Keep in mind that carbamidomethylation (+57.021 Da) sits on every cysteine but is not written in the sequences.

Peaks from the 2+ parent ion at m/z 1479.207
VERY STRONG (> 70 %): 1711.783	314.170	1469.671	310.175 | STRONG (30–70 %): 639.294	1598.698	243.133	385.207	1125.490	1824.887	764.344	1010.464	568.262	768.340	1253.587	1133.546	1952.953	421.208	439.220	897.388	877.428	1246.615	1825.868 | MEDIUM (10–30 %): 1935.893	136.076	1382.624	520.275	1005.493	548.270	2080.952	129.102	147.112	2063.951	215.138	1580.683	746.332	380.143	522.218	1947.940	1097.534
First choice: LEAAYTDLQQILESEKDLEEAEEYK
Certainty: 0.99
Modified residues: none | Chemical formula: C129H201N29O50 | Calculated monoisotopic mass: 2956.4077 Da | Matched intensity: 95% | Bonds covered: 22 of 24 | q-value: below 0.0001 | From protein: Tubulin-specific chaperone A (Tbca, P48428) | Location: 71-95 | Order taken from the database: L1-E2, T6-D7
What each peak is: y14 1711.783 | b3 314.170 | y12 1469.671 | y2 310.175 | y5 639.294 | y13 1598.698 | b2 243.133 | b4 385.207 | y9 1125.490 | y15 1824.887 | b7 764.344 | y8 1010.464 | y4 568.262 | y6 768.340 | y10 1253.587 | b10 1133.546 | y16 1952.953 | y3-H2O 421.208 | y3 439.220 | y7 897.388 | b8 877.428 | b11 1246.615 | y16-NH3 1935.893 | immonium Y 136.076 | y11 1382.624 | a5 520.275 | b9 1005.493 | b5 548.270 | y1-H2O 129.102 | y1 147.112 | y17-NH3 2063.951 | a2 215.138 | y13-H2O 1580.683 | b7-H2O 746.332 | int YTD 380.143 | b17 1947.940 | y18(2+) 1097.534

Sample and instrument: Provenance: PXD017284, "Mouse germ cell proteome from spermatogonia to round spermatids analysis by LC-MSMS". The sample originates from Mus musculus. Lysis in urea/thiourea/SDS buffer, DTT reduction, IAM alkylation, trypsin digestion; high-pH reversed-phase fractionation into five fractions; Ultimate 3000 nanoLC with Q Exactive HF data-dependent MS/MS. The peptides result from digestion with trypsin. Data were collected with HCD fragmentation on Q Exactive HF.